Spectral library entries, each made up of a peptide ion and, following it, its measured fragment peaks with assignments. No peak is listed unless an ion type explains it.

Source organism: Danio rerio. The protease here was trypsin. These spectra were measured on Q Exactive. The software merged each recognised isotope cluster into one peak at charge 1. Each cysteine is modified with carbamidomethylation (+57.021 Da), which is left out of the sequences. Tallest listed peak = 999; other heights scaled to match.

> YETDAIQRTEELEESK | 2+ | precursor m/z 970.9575
> 102.055 [13] = imm(E)
> 129.102 [52] = y1-H2O
> 130.086 [25] = y1-NH3
> 136.076 [51] = imm(Y)
> 147.113 [51] = y1
> 216.134 [26] = y2-H2O
> 234.145 [140] = y2
> 243.134 [10] = internal EL
> 265.118 [49] = a2
> 293.113 [41] = b2
> 345.177 [51] = y3-H2O
> 363.187 [36] = y3
> 474.219 [14] = y4-H2O
> 492.229 [32] = y4
> 580.225 [14] = b5
> 605.314 [29] = y5
> 734.355 [13] = y6
> 977.470 [14] = b8
> 1120.550 [12] = y9
> 1207.565 [17] = b10
> 1248.602 [13] = y10
> 1336.601 [71] = b11
> 1432.727 [84] = y12
> 1449.679 [32] = b12
> 1578.727 [35] = b13
> 1648.799 [58] = y14
> 1707.766 [63] = b14
> 1940.905 [999] = parent
How sure: 99%

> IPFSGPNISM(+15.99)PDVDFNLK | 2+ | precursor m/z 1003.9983
> 120.081 [447] = imm(F)
> 129.102 [303] = y1-H2O
> 130.086 [147] = y1-NH3
> 147.113 [257] = y1
> 183.149 [296] = a2
> 211.144 [320] = b2
> 212.103 [122] = internal PN
> 213.087 [65] = internal PD
> 217.133 [196] = internal PF-CO
> 228.134 [62] = internal NI
> 235.108 [73] = internal FS
> 245.128 [178] = internal PF
> 260.197 [190] = y2
> 262.119 [69] = internal FN
> 312.154 [67] = internal PDV
> 332.159 [104] = internal PFS
> 357.214 [87] = y3-NH3
> 358.213 [90] = b3
> 374.242 [118] = y3
> 389.181 [137] = internal PFSG
> 427.182 [186] = internal PDVD
> 445.245 [104] = b4
> 502.258 [66] = b5
> 521.308 [306] = y4
> 600.278 [65] = internal PFSGPN
> 636.330 [161] = y5
> 696.335 [64] = b7-NH3
> 713.360 [300] = b7
> 735.402 [156] = y6
> 826.448 [140] = b8
> 930.440 [86] = y8-NH3
> 947.473 [999] = y8
> 995.481 [66] = parent-NH3 2+
> 1060.510 [190] = b10
> 1094.505 [123] = y9
> 1117.552 [381] = y10-CH4SO
> 1181.550 [377] = y10
> 1486.687 [70] = b14
> 1505.722 [167] = y13
> 1562.732 [63] = y14
> 1829.906 [235] = y17-CH4SO
How sure: 99%